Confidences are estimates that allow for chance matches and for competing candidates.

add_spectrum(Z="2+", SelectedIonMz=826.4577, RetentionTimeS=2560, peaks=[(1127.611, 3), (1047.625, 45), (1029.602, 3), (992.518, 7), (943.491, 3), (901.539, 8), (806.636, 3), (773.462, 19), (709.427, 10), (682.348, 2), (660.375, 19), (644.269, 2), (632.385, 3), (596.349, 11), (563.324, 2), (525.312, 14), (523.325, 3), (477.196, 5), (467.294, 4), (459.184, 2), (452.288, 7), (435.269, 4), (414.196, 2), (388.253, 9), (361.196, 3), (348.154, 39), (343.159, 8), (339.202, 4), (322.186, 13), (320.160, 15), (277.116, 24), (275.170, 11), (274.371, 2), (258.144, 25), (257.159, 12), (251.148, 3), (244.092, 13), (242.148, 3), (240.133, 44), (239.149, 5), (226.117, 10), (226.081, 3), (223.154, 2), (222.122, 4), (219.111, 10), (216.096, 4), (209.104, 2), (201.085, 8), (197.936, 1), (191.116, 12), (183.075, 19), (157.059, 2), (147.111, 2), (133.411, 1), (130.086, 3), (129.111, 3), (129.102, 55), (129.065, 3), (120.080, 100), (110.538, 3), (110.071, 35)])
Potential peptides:
- [Acetyl]-SAFEKPQIIAHIQK [0.99]
Mods: acetylation on the N-terminus; Molecular formula: C76H122N20O21; Share of listed intensity explained: 78%; Bonds covered: 10 of 13; Protein match: Dynein axonemal assembly factor 10 (DNAAF10, Q96MX6); Protein positions: 2-15; Species: Homo sapiens; Residues the ladder does not order: S1-A2, P6-I8
Peaks accounted for: y1 at 147.11 | y2 at 275.17 | y3 at 388.25 | y4 at 525.31 | y5 at 596.35 | y6 at 709.43 | y9 at 1047.63 | b2 at 201.09 | b3 at 348.15 | b4 at 477.20 | b8 at 943.49 | b10 at 1127.61 | y1-18 at 129.10 | y1-17 at 130.09 | y2-18 at 257.16 | y2-17 at 258.14 | b2-18 at 183.08 | b4-18 at 459.18 | a3 at 320.16 | int(AF-28) at 191.12 | int(AH) at 209.10 | int(AF) at 219.11 | int(HI-28) at 223.15 | int(PQ) at 226.12 | int(QI) at 242.15 | int(HI) at 251.15 | int(FE) at 277.12 | int(IAH) at 322.19 | int(PQI) at 339.20 | int(IIAH) at 435.27 | int(PQII) at 452.29 | int(KPQI) at 467.29 | int(PQIIA) at 523.33 | int(PQIIAH) at 660.38 | H immonium at 110.07 | F immonium at 120.08

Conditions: In terms of species, the sample is from Homo sapiens. Proteins were subjected to digestion with trypsin. Precursor fragmentation: HCD.